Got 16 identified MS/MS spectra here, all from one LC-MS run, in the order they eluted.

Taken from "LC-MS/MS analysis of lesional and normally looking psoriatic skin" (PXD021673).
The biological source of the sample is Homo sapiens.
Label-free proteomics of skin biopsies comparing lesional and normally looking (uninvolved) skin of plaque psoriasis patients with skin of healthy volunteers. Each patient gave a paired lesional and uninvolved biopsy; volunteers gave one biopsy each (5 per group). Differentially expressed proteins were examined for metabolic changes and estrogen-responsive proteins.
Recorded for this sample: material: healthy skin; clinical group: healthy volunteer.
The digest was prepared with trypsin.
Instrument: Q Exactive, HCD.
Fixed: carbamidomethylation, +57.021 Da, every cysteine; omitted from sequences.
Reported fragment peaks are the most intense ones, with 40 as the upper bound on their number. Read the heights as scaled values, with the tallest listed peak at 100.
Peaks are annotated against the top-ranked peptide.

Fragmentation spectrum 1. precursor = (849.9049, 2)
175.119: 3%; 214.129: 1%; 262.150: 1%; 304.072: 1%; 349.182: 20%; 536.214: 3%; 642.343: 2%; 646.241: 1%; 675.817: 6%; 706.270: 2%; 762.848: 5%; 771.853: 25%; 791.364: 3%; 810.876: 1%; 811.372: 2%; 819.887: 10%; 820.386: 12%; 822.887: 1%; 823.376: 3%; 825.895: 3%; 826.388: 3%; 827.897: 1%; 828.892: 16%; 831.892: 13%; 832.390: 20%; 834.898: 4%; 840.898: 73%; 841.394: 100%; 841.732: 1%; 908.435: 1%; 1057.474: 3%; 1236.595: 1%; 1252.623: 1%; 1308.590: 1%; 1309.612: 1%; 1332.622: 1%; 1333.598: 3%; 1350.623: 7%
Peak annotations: y1 (175.119) | b2 (214.129) | y2 (262.150) | y3 (349.182) | b6 (642.343) | b12++ (675.817) | b14++ (762.848) | y7 (791.364) | parent-H2O++ (840.898) | parent-NH3++ (841.394) | b8 (908.435) | y9 (1057.474) | b12-H2O (1332.622) | b12-NH3 (1333.598) | b12 (1350.623)
Ranking:
* GRQGSRHEQAQDSSR - high, 90%
Chemical formula: C64H107N29O26 | Mass error: +0.6 ppm | Intensity explained: 64% | Bond coverage: 6 of 14 | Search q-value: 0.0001 | Protein match: Filaggrin (FLG, P20930) | Organism: Homo sapiens

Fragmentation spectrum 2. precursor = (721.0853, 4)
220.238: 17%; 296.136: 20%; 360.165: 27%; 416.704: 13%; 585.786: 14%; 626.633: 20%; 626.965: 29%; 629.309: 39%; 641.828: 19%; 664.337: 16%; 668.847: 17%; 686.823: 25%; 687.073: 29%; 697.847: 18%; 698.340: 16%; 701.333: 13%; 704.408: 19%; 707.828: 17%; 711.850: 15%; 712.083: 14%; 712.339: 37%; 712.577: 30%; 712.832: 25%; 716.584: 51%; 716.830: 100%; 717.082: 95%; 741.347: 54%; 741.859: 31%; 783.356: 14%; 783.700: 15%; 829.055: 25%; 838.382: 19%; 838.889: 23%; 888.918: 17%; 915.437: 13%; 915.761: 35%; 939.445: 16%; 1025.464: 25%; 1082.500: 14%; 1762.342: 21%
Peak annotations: b3 (296.136) | b7++ (360.165) | b8++ (416.704) | y11++ (585.786) | y18+++ (626.633) | y18+++ isotope (626.965) | y12++ (629.309) | y27++++ (686.823) | y27++++ isotope (687.073) | y13++ (697.847) | parent-H2O++++ (716.584) | parent-NH3++++ (716.830) | parent-NH3++++ isotope (717.082) | y14++ (741.347) | y23+++ (783.356) | y24+++ (829.055) | y16++ (838.382) | y16++ isotope (838.889) | y17++ (888.918) | y27+++ (915.437) | y18++ (939.445) | y20++ (1025.464)
Ranking:
* HGTTHGQIGDTTGHSHSGHGQSTQRGSR - high, 90%
Chemical formula: C113H177N47O43 | Mass error: +0.4 ppm | Intensity explained: 65% | Bond coverage: 13 of 27 | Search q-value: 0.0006 | Protein match: Filaggrin-2 (FLG2, Q5D862) | Organism: Homo sapiens

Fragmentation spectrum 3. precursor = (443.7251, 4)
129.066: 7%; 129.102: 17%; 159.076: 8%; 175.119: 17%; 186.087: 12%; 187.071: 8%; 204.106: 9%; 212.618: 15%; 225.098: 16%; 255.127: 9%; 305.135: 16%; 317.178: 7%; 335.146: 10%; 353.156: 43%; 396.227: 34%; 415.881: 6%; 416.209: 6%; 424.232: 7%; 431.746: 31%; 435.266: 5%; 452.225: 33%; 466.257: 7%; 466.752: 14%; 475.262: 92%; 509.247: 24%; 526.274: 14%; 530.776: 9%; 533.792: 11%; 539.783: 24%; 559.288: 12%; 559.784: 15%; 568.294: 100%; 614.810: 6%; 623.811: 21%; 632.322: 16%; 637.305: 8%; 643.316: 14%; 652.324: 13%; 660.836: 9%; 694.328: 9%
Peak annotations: AG internal (129.066) | SA internal (159.076) | y1 (175.119) | GQ internal (186.087) | GE internal (187.071) | b2 (225.098) | b5++ (255.127) | y9+++ (317.178) | b3-H2O (335.146) | b3 (353.156) | y7++ (396.227) | a4 (424.232) | y8++ (431.746) | b4 (452.225) | y9-H2O++ (466.257) | y9-NH3++ (466.752) | y9++ (475.262) | b5 (509.247) | y10-H2O++ (530.776) | y10++ (539.783) | y11-H2O++ (559.288) | y11-NH3++ (559.784) | y11++ (568.294) | y12-NH3++ (623.811) | y12++ (632.322) | b6 (637.305) | y13-NH3++ (652.324) | y13++ (660.836) | b7 (694.328)
Ranking:
* HSQVGQGESAGSKTSRR - very high, 99%
Chemical formula: C69H118N28O27 | Mass error: -0.5 ppm | Intensity explained: 84% | Bond coverage: 10 of 16 | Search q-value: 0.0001 | Protein match: Filaggrin (FLG, P20930) | Organism: Homo sapiens

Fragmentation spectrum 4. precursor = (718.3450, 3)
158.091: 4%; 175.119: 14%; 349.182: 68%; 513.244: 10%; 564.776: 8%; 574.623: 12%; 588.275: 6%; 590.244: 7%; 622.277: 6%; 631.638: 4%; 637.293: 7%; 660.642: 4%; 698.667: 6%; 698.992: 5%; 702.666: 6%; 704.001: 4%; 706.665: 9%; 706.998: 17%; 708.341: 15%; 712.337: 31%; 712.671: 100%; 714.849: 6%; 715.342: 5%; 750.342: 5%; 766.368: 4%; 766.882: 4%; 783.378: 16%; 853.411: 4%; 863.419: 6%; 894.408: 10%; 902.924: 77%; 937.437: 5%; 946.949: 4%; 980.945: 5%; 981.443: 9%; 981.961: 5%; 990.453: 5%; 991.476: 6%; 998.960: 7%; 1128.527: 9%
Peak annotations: y1-NH3 (158.091) | y1 (175.119) | y3 (349.182) | b10++ (513.244) | y10++ (564.776) | b6 (588.275) | y6 (622.277) | b12-NH3++ (637.293) | parent-H2O+++ (712.337) | parent-NH3+++ (712.671) | y13++ (714.849) | y7 (750.342) | b14++ (766.368) | y14++ (783.378) | y8 (863.419) | b17-NH3++ (894.408) | b17++ (902.924) | b18-H2O++ (937.437) | b19-H2O++ (980.945) | b19-NH3++ (981.443) | y9 (991.476) | y10 (1128.527)
Ranking:
* SSAGERHGSRHQLQSADSSR - high, 90%
Chemical formula: C83H137N35O33 | Mass error: +0.6 ppm | Intensity explained: 77% | Bond coverage: 9 of 19 | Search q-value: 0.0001 | Protein match: Filaggrin (FLG, P20930) | Organism: Homo sapiens

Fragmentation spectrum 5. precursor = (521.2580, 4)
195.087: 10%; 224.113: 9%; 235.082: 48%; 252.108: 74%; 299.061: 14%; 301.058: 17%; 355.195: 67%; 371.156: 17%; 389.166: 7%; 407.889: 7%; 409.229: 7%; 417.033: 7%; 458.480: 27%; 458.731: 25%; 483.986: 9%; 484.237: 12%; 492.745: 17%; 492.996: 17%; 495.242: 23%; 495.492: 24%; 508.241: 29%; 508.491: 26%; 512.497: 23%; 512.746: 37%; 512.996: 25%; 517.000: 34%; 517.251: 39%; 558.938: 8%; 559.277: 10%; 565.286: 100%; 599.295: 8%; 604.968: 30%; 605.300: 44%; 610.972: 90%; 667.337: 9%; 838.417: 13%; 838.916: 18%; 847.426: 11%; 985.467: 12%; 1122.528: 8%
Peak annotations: b3++ (195.087) | a2 (224.113) | b2-NH3 (235.082) | b2 (252.108) | y6++ (355.195) | b3-H2O (371.156) | b3 (389.166) | y10+++ (407.889) | y3 (409.229) | y16++++ (458.480) | y16++++ isotope (458.731) | y17++++ (492.745) | y17++++ isotope (492.996) | parent-NH3++++ (517.000) | parent-NH3++++ isotope (517.251) | y15+++ (565.286) | y16+++ (610.972) | y11-NH3++ (667.337) | y15-H2O++ (838.417) | y15-NH3++ (838.916) | y15++ (847.426)
Ranking:
* NHHGSAQEQLRDGSRHPR - high, 90%
Chemical formula: C83H132N36O28 | Mass error: +0.8 ppm | Intensity explained: 64% | Bond coverage: 6 of 17 | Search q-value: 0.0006 | Protein match: Filaggrin (FLG, P20930) | Organism: Homo sapiens

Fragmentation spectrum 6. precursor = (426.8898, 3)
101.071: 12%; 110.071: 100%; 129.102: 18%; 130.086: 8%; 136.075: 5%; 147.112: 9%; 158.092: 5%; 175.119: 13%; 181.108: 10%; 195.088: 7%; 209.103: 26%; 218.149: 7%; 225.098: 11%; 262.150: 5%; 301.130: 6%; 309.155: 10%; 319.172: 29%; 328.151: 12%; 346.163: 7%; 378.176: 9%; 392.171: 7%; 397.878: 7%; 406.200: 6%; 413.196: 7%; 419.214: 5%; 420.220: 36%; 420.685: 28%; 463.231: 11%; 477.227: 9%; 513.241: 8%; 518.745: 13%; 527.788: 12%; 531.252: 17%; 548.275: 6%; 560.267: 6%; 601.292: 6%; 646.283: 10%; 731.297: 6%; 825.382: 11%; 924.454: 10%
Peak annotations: H immonium (110.071) | y1-H2O (129.102) | y1-NH3 (130.086) | y1 (147.112) | y2 (218.149) | b2 (225.098) | y10+++ (397.878) | b7++ (413.196) | y9++ (527.788) | b7 (825.382) | b8 (924.454)
Ranking:
* SHIRTDDVHAK - very high, 99%
Chemical formula: C53H87N19O18 | Mass error: -0.1 ppm | Intensity explained: 38% | Bond coverage: 6 of 10 | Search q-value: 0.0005 | Protein match: ATP-dependent RNA helicase DDX1 (DDX1, Q92499) | Organism: Homo sapiens
Likely interfering peptide: HAHYHHGLTTQTGSR, 4+, precursor 426.46. Ions: y1 (175.119) | b2 (209.103) | y2 (262.150) | y3 (319.172) | b3 (346.163) | y4 (420.220) | y5 (548.275) | b5 (646.283)

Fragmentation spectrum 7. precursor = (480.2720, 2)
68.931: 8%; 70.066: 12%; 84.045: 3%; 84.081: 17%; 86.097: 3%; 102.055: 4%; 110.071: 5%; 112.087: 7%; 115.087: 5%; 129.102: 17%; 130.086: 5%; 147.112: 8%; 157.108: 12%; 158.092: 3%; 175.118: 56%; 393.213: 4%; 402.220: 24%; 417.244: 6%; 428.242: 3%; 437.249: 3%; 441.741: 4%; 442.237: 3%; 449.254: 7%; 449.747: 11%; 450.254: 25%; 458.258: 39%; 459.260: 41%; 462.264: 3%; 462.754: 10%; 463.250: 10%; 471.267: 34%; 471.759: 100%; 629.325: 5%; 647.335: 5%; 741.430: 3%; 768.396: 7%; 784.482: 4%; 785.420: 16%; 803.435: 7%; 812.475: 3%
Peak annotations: E-H2O immonium (84.045) | L/I immonium (86.097) | E immonium (102.055) | R-NH3 immonium (112.087) | y1-H2O (157.108) | y1-NH3 (158.092) | y1 (175.118) | b6++ (393.213) | y6++ (402.220) | y3 (417.244) | parent-H2O++ (471.267) | parent-NH3++ (471.759) | y5-H2O (629.325) | y5 (647.335) | b6-NH3 (768.396) | b6 (785.420) | y6 (803.435)
Ranking:
* RRTELER - very high, 99%
Chemical formula: C38H70N16O13 | Mass error: -1.4 ppm | Intensity explained: 55% | Bond coverage: 4 of 6 | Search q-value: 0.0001 | Protein match: Periplakin (PPL, O60437) | Organism: Homo sapiens

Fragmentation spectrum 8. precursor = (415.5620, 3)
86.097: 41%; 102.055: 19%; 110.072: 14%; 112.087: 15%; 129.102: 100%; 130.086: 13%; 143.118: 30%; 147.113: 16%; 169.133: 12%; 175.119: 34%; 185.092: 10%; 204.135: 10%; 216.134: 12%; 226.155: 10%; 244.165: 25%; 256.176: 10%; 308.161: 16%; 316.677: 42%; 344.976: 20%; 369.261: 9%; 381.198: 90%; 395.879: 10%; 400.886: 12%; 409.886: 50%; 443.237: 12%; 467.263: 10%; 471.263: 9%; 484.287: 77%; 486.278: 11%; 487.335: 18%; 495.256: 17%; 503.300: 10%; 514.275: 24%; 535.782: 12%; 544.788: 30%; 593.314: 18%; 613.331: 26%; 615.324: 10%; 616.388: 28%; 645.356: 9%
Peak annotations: L/I immonium (86.097) | E immonium (102.055) | R-NH3 immonium (112.087) | y1 (175.119) | b2 (256.176) | y5-NH3++ (308.161) | y5++ (316.677) | b3 (369.261) | y6++ (381.198) | parent-NH3+++ (409.886) | y3-NH3 (443.237) | b4-NH3 (467.263) | b8++ (471.263) | b4 (484.287) | y8++ (495.256) | y4-NH3 (514.275) | b9++ (535.782) | y9++ (544.788) | b5 (613.331) | y5-NH3 (615.324)
Ranking:
* RVLDETARER - very high, 99%
Chemical formula: C50H89N19O18 | Mass error: +0.7 ppm | Intensity explained: 59% | Bond coverage: 7 of 9 | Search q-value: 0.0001 | Protein match: Lamin-B2 (LMNB2, Q03252) | Organism: Homo sapiens

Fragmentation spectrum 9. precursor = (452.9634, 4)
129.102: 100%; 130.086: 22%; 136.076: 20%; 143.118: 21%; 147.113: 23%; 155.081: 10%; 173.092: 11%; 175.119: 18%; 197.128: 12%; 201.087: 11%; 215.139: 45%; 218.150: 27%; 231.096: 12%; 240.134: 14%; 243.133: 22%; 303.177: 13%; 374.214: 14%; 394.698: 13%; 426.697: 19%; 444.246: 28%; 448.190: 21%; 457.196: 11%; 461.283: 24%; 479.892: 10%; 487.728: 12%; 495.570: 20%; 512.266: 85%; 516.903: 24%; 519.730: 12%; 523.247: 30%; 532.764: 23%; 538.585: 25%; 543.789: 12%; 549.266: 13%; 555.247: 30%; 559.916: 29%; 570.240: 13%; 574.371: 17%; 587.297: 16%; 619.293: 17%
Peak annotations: y1-H2O (129.102) | y1-NH3 (130.086) | y1 (147.113) | a2 (215.139) | b2 (243.133) | y7-CH4SO++ (394.698) | y7++ (426.697) | y13+++ (479.892) | y9-CH4SO++ (487.728) | y9++ (519.730) | y10-CH4SO++ (523.247) | y10++ (555.247) | y11-CH4SO++ (587.297) | y11++ (619.293)
Ranking:
* LEEAEKAADESERGM[Oxidation]K - high, 90%
Chemical formula: C72H121N21O31S | Mass error: -0.7 ppm | Intensity explained: 41% | Bond coverage: 7 of 15 | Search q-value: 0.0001

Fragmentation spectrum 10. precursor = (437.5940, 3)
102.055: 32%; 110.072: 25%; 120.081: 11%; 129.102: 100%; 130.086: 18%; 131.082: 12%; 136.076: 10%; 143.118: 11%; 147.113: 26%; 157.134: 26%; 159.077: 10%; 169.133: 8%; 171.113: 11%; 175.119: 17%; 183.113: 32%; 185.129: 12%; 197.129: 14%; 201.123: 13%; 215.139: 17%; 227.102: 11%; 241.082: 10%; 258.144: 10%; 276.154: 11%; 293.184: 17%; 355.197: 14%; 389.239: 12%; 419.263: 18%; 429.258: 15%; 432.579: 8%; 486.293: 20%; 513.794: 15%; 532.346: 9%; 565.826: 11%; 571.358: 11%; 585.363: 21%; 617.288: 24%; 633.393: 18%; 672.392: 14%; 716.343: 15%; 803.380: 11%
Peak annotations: E immonium (102.055) | y1-H2O (129.102) | y1-NH3 (130.086) | y1 (147.113) | b4-NH3++ (183.113) | y2-H2O (258.144) | y2 (276.154) | y5++ (293.184) | b7-NH3++ (355.197) | y3 (389.239) | y9++ (513.794) | y5 (585.363) | y6 (672.392)
Ranking:
* KGVPEKSPVLEK - very high, 99%
Chemical formula: C59H103N15O18 | Mass error: -0.3 ppm | Intensity explained: 46% | Bond coverage: 6 of 11 | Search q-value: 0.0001 | Protein match: Ladinin-1 (LAD1, O00515) | Organism: Homo sapiens

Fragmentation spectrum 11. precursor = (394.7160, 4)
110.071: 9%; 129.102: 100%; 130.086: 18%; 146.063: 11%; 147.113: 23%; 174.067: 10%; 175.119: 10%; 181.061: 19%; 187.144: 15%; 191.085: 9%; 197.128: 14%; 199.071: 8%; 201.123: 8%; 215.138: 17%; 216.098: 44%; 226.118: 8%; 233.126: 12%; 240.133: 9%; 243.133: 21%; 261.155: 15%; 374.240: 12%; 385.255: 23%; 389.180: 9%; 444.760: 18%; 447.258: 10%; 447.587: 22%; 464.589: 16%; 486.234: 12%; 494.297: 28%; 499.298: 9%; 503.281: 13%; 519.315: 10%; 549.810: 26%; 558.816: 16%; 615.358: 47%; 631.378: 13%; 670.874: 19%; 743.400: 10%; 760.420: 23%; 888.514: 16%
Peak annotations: y1-H2O (129.102) | y1-NH3 (130.086) | y1 (147.113) | a2 (191.085) | LE-CO internal (215.138) | SQ internal (216.098) | LE internal (243.133) | y2 (261.155) | y3 (374.240) | y7++ (444.760) | y8++ (494.297) | y4 (503.281) | y9-H2O++ (549.810) | y9++ (558.816) | y10++ (615.358) | y5 (631.378) | y11-NH3++ (670.874) | y6 (760.420) | y7 (888.514)
Ranking:
* MSQLEVKEKELNK - very high, 99%
Chemical formula: C67H118N18O23S | Mass error: +0.7 ppm | Intensity explained: 66% | Bond coverage: 10 of 12 | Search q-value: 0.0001 | Protein match: Desmoplakin (DSP, P15924) | Organism: Homo sapiens

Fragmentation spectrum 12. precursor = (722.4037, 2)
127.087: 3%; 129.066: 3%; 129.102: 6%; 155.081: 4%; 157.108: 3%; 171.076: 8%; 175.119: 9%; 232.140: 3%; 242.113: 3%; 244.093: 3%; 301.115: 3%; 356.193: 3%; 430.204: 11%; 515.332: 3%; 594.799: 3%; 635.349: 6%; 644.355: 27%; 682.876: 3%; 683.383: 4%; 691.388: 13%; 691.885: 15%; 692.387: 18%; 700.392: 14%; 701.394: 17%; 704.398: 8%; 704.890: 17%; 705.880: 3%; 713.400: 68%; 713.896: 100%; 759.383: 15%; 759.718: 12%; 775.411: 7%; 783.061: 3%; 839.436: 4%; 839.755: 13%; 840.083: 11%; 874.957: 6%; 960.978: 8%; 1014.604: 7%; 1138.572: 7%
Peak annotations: y1-H2O (157.108) | y1 (175.119) | b4 (430.204) | y4 (515.332) | b11++ (635.349) | y11++ (644.355) | parent-H2O++ (713.400) | parent-NH3++ (713.896) | y8 (1014.604)
Ranking:
* RGTDTLREVQLR - high, 90%
Chemical formula: C59H106N22O20 | Mass error: -1.7 ppm | Intensity explained: 49% | Bond coverage: 4 of 11 | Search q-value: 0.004 | Protein match: Cathepsin G (CTSG, P08311) | Organism: Homo sapiens

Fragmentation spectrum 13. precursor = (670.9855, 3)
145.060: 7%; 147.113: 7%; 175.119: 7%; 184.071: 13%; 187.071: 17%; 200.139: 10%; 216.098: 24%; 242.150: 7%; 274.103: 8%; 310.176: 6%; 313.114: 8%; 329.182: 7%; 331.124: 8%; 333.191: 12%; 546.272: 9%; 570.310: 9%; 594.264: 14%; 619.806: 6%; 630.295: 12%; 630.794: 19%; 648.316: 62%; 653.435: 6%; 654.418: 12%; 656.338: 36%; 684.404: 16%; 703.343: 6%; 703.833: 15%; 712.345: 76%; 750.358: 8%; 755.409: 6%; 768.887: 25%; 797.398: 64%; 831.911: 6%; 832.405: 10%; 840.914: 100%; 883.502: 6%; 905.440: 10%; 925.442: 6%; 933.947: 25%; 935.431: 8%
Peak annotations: b2 (145.060) | y1 (175.119) | b3-H2O (184.071) | GE internal (187.071) | IQ internal (242.150) | SGE internal (274.103) | b4-H2O (313.114) | b4 (331.124) | y10++ (546.272) | y5 (594.264) | y11++ (619.806) | y12++ (648.316) | y13-H2O++ (703.343) | y13-NH3++ (703.833) | y13++ (712.345) | y7 (750.358) | y14++ (768.887) | y15++ (797.398) | y16-H2O++ (831.911) | y16-NH3++ (832.405) | y16++ (840.914) | y17++ (905.440) | y18++ (933.947) | y9 (935.431)
Ranking:
* GSGESGIQGFRGQGVSSNMR - very high, 99%
Chemical formula: C80H131N29O30S | Mass error: +0.5 ppm | Intensity explained: 73% | Bond coverage: 13 of 19 | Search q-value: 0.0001 | Protein match: Isoform 5 of Dermokine (DMKN, Q6E0U4-5) | Organism: Homo sapiens
Likely interfering peptide: SQLQKVPPEWK, 2+, precursor 670.37. Ions: y1 (147.113) | b2 (216.098) | b3 (329.182) | y2 (333.191) | y5 (656.338) | b6 (684.404) | y6 (755.409) | y7 (883.502)

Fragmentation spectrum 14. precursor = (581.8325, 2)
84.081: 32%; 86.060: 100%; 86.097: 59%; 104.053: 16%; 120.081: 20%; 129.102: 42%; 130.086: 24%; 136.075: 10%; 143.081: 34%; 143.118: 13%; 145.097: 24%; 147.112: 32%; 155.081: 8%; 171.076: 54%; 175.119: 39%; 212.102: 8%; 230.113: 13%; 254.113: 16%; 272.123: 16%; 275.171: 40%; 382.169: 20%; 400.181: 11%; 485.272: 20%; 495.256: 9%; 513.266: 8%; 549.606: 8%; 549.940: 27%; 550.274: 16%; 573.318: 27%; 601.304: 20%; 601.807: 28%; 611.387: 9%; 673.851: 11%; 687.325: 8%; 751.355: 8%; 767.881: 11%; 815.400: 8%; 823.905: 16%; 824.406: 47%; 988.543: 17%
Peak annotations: L/I immonium (86.097) | Y immonium (136.075) | y1 (175.119) | parent-NH3++ (573.318) | b5 (611.387) | b8 (988.543)
Ranking:
* RIVIEYVDR - high, 90%
Chemical formula: C52H87N15O15 | Mass error: -0.1 ppm | Intensity explained: 17% | Bond coverage: 2 of 8 | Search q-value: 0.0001 | Protein match: Complement factor I (CFI, P05156) | Organism: Homo sapiens

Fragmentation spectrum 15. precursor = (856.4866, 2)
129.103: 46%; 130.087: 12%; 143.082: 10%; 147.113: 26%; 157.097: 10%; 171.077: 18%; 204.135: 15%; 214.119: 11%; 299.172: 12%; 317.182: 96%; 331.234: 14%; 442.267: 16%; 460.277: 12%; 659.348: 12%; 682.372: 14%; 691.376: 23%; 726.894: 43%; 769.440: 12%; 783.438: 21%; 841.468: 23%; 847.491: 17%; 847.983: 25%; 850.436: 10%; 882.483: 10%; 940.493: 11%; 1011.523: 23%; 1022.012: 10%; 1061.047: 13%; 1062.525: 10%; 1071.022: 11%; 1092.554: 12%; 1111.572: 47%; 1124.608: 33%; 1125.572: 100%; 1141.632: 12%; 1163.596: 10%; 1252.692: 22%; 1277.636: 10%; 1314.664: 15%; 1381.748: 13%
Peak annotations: y1-H2O (129.103) | y1-NH3 (130.087) | y1 (147.113) | a2 (157.097) | y3 (331.234) | y4-H2O (442.267) | y4 (460.277) | b12-H2O++ (682.372) | b12++ (691.376) | b13++ (726.894) | b14++ (783.438) | parent-H2O++ (847.491) | parent-NH3++ (847.983) | b8 (882.483) | b9 (1011.523) | b10 (1124.608) | b11 (1252.692) | b12 (1381.748)
Ranking:
* SPSIRNVQELKEAIK - very high, 99%
Chemical formula: C74H130N22O24 | Mass error: -2.4 ppm | Intensity explained: 44% | Bond coverage: 7 of 14 | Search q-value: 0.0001 | Protein match: Collagen alpha-1(VI) chain (COL6A1, P12109) | Organism: Homo sapiens

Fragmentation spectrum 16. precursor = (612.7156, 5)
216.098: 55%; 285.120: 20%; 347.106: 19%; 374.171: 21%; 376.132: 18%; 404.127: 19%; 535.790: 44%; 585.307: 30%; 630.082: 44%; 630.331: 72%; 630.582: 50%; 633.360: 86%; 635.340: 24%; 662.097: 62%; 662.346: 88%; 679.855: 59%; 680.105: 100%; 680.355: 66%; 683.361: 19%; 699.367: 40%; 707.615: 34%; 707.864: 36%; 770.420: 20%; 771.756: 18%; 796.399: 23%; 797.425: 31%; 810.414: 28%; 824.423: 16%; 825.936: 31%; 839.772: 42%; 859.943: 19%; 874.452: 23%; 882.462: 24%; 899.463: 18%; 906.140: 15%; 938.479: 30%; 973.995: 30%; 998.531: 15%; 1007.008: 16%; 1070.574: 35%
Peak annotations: b3 (216.098) | PEF internal (374.171) | y15+++ (585.307) | y5 (633.360) | y6 (770.420) | y22+++ (839.772) | y24+++ (882.462) | y7 (899.463) | y25+++ (906.140) | y8 (998.531)
Ranking:
* GASQAGAPQGRVPEARPNSMVVEHPEFLK - high, 90%
Chemical formula: C132H211N41O41S | Mass error: +0.3 ppm | Intensity explained: 23% | Bond coverage: 9 of 28 | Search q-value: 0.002 | Protein match: Gelsolin (GSN, P06396) | Organism: Homo sapiens